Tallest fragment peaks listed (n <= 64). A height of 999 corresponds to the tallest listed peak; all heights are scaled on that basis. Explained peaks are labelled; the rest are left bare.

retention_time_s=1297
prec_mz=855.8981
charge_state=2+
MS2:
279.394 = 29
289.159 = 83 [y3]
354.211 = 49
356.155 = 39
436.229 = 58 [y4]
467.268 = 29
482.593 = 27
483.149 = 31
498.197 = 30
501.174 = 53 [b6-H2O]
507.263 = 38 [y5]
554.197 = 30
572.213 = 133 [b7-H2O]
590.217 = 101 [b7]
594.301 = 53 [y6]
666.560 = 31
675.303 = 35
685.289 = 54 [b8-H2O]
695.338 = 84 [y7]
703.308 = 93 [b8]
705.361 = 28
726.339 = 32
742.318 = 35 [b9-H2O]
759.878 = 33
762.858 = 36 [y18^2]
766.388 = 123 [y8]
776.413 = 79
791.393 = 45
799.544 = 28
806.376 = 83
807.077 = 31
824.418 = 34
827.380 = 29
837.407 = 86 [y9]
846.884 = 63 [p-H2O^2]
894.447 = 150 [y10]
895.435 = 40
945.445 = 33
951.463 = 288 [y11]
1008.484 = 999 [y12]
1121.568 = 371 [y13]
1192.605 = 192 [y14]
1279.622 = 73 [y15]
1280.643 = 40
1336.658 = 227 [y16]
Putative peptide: DAGMGSALGGGAATSAFGGR, probability 99%
Mods: none
Molecular formula: C69H111N23O26S
Intensity explained: 80%
Cleavages seen: 15 of 19
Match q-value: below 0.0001
Residues the ladder does not order: D1-A2, G3-M4, G18-R20

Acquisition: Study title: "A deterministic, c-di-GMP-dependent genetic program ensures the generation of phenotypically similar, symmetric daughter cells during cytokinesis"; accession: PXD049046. Sample species: Myxococcus xanthus. Experimental condition: material: cells; treatment: biotin 100 µM and cephalexin 35 µg/ml; time: 4 h; medium: 1% CTT liquid medium; extract: streptavidin enrichment of biotinylated proteins, on-bead tryptic digest. For digestion, trypsin was used. MS/MS on Orbitrap Exploris 480, fragmentation by HCD.